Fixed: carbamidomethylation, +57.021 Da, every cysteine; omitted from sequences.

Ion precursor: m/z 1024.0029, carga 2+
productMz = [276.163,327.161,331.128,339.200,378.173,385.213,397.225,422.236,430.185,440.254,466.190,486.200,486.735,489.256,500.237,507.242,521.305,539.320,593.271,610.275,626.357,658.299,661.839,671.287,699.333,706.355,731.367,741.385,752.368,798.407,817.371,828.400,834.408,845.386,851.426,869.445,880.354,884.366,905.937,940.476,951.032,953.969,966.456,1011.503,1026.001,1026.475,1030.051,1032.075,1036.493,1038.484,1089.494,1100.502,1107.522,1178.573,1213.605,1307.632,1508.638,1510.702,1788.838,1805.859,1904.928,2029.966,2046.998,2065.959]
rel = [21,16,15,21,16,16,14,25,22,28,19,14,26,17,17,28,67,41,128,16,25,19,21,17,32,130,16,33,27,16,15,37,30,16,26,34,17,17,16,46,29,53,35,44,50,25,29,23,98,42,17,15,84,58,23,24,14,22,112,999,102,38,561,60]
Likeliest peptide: AAVPTVSDQAAAMQLSQCAK
How sure: 0.99
Mods: only the fixed ones | Formula: C84H143N25O30S2 | Monoisotopic mass: 2045.9874 Da | Mass error: +1.9 ppm | Share of listed intensity explained: 74% | From protein: Talin-2 (TLN2, Q9Y4G6) | Organism: Homo sapiens | Precursor neutral mass: 2045.991 Da
Ion assignments:
| m/z | ion |
|---|---|
| 331.128 | SDQ internal |
| 339.200 | b4 |
| 422.236 | b5-H2O |
| 440.254 | b5 |
| 500.237 | PTVSD internal |
| 521.305 | b6-H2O |
| 539.320 | b6 |
| 593.271 | y5 |
| 626.357 | b7 |
| 706.355 | y6 |
| 741.385 | b8 |
| 817.371 | y7-NH3 |
| 834.408 | y7 |
| 851.426 | b9-H2O |
| 869.445 | b9 |
| 940.476 | b10 |
| 1011.503 | b11 |
| 1036.493 | y9 |
| 1107.522 | y10 |
| 1178.573 | y11 |
| 1213.605 | b13 |
| 1788.838 | y17-NH3 |
| 1805.859 | y17 |
| 1904.928 | y18 |
| 2046.998 | precursor |

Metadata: Origin (species): Homo sapiens. The proteins were cleaved with trypsin. MS/MS acquired on timsTOF Pro. Fragment m/z values are singly charged equivalents where a charge could be assigned, and as recorded otherwise.